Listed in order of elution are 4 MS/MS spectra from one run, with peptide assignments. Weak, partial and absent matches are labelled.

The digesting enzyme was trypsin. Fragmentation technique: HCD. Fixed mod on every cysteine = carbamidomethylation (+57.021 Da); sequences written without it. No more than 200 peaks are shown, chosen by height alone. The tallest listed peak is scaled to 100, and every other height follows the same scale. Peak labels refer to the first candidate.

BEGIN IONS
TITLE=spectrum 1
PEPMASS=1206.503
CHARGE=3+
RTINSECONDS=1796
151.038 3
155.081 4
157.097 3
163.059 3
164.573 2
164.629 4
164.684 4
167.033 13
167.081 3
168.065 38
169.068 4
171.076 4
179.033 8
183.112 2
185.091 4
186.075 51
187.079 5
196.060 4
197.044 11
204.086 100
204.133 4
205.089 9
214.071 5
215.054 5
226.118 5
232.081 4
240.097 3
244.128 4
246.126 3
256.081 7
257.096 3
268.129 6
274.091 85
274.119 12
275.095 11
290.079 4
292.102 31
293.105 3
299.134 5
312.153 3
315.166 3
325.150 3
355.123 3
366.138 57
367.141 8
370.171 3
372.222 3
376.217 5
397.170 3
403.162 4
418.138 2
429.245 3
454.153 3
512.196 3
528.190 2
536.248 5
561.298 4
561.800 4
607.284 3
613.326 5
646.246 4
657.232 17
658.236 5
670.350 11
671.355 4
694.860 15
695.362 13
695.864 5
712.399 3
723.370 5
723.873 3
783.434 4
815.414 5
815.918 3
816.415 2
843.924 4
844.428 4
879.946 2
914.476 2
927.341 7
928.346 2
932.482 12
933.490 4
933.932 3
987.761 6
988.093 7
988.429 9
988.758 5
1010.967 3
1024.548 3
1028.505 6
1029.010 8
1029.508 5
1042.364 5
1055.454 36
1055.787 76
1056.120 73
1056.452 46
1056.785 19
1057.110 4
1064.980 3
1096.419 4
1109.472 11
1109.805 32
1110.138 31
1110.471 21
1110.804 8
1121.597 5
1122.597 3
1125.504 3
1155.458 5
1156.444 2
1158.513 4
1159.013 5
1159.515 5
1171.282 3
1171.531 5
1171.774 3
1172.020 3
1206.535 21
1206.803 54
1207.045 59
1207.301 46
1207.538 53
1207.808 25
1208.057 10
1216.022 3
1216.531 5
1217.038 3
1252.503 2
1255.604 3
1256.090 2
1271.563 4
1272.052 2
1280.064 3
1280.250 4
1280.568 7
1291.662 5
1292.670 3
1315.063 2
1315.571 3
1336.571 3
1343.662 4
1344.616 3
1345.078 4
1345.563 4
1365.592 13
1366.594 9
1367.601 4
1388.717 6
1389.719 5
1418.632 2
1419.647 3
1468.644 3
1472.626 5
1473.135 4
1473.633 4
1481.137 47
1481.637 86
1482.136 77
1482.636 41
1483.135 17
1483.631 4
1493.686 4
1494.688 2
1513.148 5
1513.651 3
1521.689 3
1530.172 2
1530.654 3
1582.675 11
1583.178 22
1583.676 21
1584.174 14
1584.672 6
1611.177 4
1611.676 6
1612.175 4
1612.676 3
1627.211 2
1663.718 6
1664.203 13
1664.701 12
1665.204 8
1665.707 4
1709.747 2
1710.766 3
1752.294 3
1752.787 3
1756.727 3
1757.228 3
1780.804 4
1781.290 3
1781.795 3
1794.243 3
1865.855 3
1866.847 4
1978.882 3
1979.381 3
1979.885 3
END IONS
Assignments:
- 157.097: internal GV
- 168.065: HexNAc-2H2O
- 169.068: HexNAc-2H2O isotope
- 186.075: HexNAc-H2O
- 187.079: HexNAc-H2O isotope
- 204.086: HexNAc
- 205.089: HexNAc isotope
- 244.128: internal DK
- 246.126: a2
- 274.091: NeuAc-H2O
- 274.119: b2
- 275.095: NeuAc-H2O isotope
- 290.079: internal CE
- 292.102: NeuAc
- 293.105: NeuAc isotope
- 366.138: HexHexNAc
- 367.141: HexHexNAc isotope
- 376.217: y4
- 403.162: b3
- 418.138: internal CEQ
- 536.248: y5
- 607.284: y6
- 646.246: b5
- 657.232: HexHexNAcNeuAc
- 658.236: HexHexNAcNeuAc isotope
- 927.341: y8
- 928.346: y8 isotope
- 987.761: Y0 3+
- 988.093: Y0 3+ isotope
- 988.429: Y0 3+ 2nd isotope
- 988.758: Y0 3+ 3rd isotope
- 1042.364: y9
- 1055.454: y19-H2O 2+
- 1096.419: b9
- 1155.458: y10
- 1158.513: y21 2+
- 1159.013: y21 2+ isotope
- 1159.515: y21 2+ 2nd isotope
- 1216.022: y22 2+
- 1216.531: y22 2+ isotope
- 1217.038: y22 2+ 2nd isotope
- 1280.064: y23 2+
- 1280.568: y23 2+ isotope
- 1365.592: y12
- 1366.594: y12 isotope
- 1367.601: y12 2nd isotope
- 1481.137: Y0 2+
- 1481.637: Y0 2+ isotope
- 1482.136: Y0 2+ 2nd isotope
- 1482.636: Y0 2+ 3rd isotope
- 1493.686: y13
- 1494.688: y13 isotope
- 1582.675: Y1 2+
- 1583.178: Y1 2+ isotope
- 1583.676: Y1 2+ 2nd isotope
- 1584.174: Y1 2+ 3rd isotope
- 1865.855: y17
- 1866.847: y17 isotope
Ranking:
- LCEQDSTFDGVTDKPILDCCACGTAK + O-linked sugar of composition HexNAc1Hex1NeuAc1 (+656.228 Da) (site open), 0.90

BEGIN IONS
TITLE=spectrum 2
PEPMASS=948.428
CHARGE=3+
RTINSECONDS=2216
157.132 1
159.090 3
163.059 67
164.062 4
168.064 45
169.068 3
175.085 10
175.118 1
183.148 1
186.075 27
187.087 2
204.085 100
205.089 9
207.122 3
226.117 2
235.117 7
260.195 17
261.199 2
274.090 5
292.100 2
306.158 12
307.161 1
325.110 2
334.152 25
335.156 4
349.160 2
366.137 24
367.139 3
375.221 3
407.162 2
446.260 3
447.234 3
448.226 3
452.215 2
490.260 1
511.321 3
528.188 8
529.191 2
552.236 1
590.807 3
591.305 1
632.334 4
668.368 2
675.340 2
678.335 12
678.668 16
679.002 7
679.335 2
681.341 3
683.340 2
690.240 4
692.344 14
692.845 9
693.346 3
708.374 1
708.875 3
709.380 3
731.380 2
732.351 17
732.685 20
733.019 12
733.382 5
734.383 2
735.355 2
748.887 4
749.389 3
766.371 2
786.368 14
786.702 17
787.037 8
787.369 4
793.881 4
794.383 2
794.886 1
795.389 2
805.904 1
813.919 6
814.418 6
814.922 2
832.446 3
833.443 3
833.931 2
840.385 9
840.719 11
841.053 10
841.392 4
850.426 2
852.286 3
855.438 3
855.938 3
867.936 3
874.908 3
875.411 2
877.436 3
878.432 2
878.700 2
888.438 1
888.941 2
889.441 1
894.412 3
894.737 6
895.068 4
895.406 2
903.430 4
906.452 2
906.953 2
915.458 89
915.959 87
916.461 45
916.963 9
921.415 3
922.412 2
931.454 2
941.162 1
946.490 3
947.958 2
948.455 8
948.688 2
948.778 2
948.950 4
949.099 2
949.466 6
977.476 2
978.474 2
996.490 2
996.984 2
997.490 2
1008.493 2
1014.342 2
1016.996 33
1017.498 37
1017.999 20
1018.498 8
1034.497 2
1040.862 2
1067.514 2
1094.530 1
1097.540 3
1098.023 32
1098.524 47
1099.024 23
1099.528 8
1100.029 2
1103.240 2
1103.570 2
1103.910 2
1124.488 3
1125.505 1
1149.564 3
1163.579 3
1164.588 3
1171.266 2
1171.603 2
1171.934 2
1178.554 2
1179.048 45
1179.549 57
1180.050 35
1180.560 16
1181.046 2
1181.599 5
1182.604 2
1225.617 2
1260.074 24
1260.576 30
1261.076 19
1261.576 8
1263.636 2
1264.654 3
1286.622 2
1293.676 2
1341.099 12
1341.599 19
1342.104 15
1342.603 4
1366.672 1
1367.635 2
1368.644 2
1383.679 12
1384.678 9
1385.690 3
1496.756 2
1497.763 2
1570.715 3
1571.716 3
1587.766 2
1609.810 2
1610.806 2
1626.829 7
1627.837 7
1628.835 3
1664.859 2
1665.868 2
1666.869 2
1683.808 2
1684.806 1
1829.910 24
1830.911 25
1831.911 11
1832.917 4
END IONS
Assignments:
- 159.090: imm W
- 168.064: HexNAc-2H2O
- 169.068: HexNAc-2H2O isotope
- 186.075: HexNAc-H2O
- 204.085: HexNAc
- 205.089: HexNAc isotope
- 207.122: internal PH-CO
- 235.117: internal PH
- 260.195: y2
- 261.199: y2 isotope
- 306.158: a2
- 307.161: a2 isotope
- 334.152: b2
- 335.156: b2 isotope
- 349.160: internal PHN
- 366.137: HexHexNAc
- 367.139: HexHexNAc isotope
- 375.221: y3
- 446.260: y4
- 447.234: b3
- 448.226: internal PHNV
- 528.188: Hex2HexNAc
- 529.191: Hex2HexNAc isotope
- 590.807: y10 2+
- 591.305: y10 2+ isotope
- 632.334: y5
- 678.335: Y2 3+
- 678.668: Y2 3+ isotope
- 679.002: Y2 3+ 2nd isotope
- 679.335: Y2 3+ 3rd isotope
- 681.341: b5
- 731.380: y12-H2O 2+
- 732.351: b12-NH3 2+
- 733.382: y6
- 734.383: y6 isotope
- 735.355: internal PHNVTW
- 786.368: Y4 3+
- 786.702: Y4 3+ isotope
- 787.037: Y4 3+ 2nd isotope
- 787.369: Y4 3+ 3rd isotope
- 813.919: Y0 2+
- 814.418: Y0 2+ isotope
- 814.922: Y0 2+ 2nd isotope
- 832.446: y7
- 833.443: y7 isotope
- 840.385: Y5 3+
- 840.719: Y5 3+ isotope
- 841.053: Y5 3+ 2nd isotope
- 841.392: Y5 3+ 3rd isotope
- 877.436: b7-NH3
- 878.432: b7-NH3 isotope
- 915.458: Y1 2+
- 915.959: Y1 2+ isotope
- 916.461: Y1 2+ 2nd isotope
- 916.963: Y1 2+ 3rd isotope
- 946.490: y8
- 978.474: b8-NH3
- 1016.996: Y2 2+
- 1017.498: Y2 2+ isotope
- 1017.999: Y2 2+ 2nd isotope
- 1018.498: Y2 2+ 3rd isotope
- 1098.023: Y3 2+
- 1098.524: Y3 2+ isotope
- 1099.024: Y3 2+ 2nd isotope
- 1099.528: Y3 2+ 3rd isotope
- 1163.579: b9-H2O
- 1164.588: b9-H2O isotope
- 1179.048: Y4 2+
- 1179.549: Y4 2+ isotope
- 1180.050: Y4 2+ 2nd isotope
- 1180.560: Y4 2+ 3rd isotope
- 1181.599: b9
- 1182.604: b9 isotope
- 1260.074: Y5 2+
- 1260.576: Y5 2+ isotope
- 1261.076: Y5 2+ 2nd isotope
- 1261.576: Y5 2+ 3rd isotope
- 1293.676: y11
- 1367.635: b11
- 1368.644: b11 isotope
- 1626.829: Y0
- 1627.837: Y0 isotope
- 1628.835: Y0 2nd isotope
- 1829.910: Y1
- 1830.911: Y1 isotope
- 1831.911: Y1 2nd isotope
- 1832.917: Y1 3rd isotope
Ranking:
- FWLPHNVTWADLK plus an N-glycan near 1216 Da; its composition is open, 0.90

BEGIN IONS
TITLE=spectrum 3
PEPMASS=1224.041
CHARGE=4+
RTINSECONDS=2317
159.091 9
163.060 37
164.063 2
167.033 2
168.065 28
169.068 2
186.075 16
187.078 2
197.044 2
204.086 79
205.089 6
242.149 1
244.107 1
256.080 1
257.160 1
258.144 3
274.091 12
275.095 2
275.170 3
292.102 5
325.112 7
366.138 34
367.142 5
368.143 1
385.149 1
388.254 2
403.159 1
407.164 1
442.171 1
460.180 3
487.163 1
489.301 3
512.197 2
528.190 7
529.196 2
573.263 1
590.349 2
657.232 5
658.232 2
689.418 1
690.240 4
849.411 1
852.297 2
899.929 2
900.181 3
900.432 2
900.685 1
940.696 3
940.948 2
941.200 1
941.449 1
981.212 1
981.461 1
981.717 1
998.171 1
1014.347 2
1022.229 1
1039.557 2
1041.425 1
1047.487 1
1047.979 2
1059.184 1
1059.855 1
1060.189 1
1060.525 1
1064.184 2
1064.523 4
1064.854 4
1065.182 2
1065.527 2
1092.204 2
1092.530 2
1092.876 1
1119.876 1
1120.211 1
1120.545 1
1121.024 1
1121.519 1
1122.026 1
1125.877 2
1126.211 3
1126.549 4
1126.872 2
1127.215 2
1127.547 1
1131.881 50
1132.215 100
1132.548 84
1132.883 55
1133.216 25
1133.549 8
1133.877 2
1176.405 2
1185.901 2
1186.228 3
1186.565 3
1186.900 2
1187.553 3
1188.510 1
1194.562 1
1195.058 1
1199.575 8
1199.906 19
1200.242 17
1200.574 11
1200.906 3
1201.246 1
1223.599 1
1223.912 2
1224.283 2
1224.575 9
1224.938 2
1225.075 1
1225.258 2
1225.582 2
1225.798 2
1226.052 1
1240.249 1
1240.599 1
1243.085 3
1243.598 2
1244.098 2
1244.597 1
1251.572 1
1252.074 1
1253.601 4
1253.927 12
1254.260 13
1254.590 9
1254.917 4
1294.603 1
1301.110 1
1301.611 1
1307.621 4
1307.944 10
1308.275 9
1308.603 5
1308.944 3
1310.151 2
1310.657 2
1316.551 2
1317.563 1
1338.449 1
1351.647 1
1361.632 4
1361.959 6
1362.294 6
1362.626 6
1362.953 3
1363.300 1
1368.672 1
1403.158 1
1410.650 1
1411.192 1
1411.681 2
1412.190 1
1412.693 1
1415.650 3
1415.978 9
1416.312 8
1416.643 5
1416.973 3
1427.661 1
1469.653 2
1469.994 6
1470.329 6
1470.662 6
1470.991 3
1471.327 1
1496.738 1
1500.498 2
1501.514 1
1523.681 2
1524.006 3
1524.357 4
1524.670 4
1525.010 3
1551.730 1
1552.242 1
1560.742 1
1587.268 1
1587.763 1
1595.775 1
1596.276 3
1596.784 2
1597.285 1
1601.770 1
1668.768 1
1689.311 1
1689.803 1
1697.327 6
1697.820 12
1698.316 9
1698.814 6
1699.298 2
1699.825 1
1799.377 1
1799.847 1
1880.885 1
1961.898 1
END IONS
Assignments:
- 159.091: imm W
- 168.065: HexNAc-2H2O
- 169.068: HexNAc-2H2O isotope
- 186.075: HexNAc-H2O
- 187.078: HexNAc-H2O isotope
- 204.086: HexNAc
- 205.089: HexNAc isotope
- 242.149: internal LQ
- 244.107: internal WG
- 257.160: y2-H2O
- 258.144: y2-NH3
- 275.170: y2
- 366.138: HexHexNAc
- 367.142: HexHexNAc isotope
- 368.143: HexHexNAc 2nd isotope
- 385.149: b3-H2O
- 388.254: y3
- 403.159: b3
- 442.171: b4-H2O
- 460.180: b4
- 489.301: y4
- 528.190: Hex2HexNAc
- 529.196: Hex2HexNAc isotope
- 573.263: b5
- 590.349: y5
- 689.418: y6
- 899.929: Y2 4+
- 900.181: Y2 4+ isotope
- 900.432: Y2 4+ 2nd isotope
- 900.685: Y2 4+ 3rd isotope
- 1041.425: b9
- 1047.487: b18 2+
- 1064.184: Y0 3+
- 1064.523: Y0 3+ isotope
- 1064.854: Y0 3+ 2nd isotope
- 1065.182: Y0 3+ 3rd isotope
- 1121.024: b19 2+
- 1121.519: b19 2+ isotope
- 1122.026: b19 2+ 2nd isotope
- 1131.881: Y1 3+
- 1132.215: Y1 3+ isotope
- 1132.548: Y1 3+ 2nd isotope
- 1132.883: Y1 3+ 3rd isotope
- 1194.562: b20 2+
- 1195.058: b20 2+ isotope
- 1199.575: Y2 3+
- 1199.906: Y2 3+ isotope
- 1200.242: Y2 3+ 2nd isotope
- 1200.574: Y2 3+ 3rd isotope
- 1251.572: b21 2+
- 1252.074: b21 2+ isotope
- 1253.601: Y3 3+
- 1253.927: Y3 3+ isotope
- 1254.260: Y3 3+ 2nd isotope
- 1254.590: Y3 3+ 3rd isotope
- 1301.110: b22 2+
- 1301.611: b22 2+ isotope
- 1307.621: Y4 3+
- 1316.551: b11
- 1317.563: b11 isotope
- 1351.647: b23 2+
- 1361.632: Y5 3+
- 1361.959: Y5 3+ isotope
- 1362.294: Y5 3+ 2nd isotope
- 1362.626: Y5 3+ 3rd isotope
- 1595.775: Y0 2+
- 1596.276: Y0 2+ isotope
- 1596.784: Y0 2+ 2nd isotope
- 1597.285: Y0 2+ 3rd isotope
- 1697.327: Y1 2+
- 1697.820: Y1 2+ isotope
- 1698.316: Y1 2+ 2nd isotope
- 1698.814: Y1 2+ 3rd isotope
Ranking:
- DTWGLSDEHFQPRPEAVQFFNVTTLQK with an N-glycan of about 1703 Da, composition not settled, 0.90

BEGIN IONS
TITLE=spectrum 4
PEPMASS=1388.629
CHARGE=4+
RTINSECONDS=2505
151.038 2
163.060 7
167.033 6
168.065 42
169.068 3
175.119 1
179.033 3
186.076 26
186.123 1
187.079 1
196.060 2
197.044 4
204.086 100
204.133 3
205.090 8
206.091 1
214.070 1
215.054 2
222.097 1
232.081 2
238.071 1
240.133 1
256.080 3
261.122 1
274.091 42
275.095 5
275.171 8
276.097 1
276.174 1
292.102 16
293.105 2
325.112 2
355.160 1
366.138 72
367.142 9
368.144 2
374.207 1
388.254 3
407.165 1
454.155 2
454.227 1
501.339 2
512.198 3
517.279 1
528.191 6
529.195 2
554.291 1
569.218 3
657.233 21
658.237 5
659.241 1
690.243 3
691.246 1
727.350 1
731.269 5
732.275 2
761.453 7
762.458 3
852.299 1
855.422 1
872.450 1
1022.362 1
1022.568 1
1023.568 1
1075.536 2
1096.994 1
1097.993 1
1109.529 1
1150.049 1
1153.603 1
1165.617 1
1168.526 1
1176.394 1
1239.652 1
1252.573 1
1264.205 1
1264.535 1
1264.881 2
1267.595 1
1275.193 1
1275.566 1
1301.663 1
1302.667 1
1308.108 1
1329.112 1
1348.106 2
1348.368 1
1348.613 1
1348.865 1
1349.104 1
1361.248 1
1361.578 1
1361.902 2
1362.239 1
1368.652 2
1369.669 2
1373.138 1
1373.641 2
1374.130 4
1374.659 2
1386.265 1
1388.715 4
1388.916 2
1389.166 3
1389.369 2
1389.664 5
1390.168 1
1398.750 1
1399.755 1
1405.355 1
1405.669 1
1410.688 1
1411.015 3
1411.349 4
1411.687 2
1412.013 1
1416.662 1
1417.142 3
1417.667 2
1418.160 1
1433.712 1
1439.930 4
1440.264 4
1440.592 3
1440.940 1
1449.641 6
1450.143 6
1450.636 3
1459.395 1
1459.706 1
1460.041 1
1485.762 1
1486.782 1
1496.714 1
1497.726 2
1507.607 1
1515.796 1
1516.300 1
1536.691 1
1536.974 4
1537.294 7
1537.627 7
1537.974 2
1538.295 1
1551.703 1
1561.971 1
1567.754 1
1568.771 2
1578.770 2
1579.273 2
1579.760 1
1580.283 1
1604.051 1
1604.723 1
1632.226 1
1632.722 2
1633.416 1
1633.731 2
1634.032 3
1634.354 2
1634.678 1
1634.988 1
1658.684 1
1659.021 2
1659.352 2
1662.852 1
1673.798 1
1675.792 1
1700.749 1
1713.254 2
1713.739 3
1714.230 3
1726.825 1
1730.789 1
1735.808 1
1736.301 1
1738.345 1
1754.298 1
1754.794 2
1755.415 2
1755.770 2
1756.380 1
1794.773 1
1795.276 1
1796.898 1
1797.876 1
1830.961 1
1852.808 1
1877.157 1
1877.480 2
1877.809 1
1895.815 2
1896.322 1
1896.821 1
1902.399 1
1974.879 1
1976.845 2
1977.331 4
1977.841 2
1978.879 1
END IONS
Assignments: -
Ranking: unidentified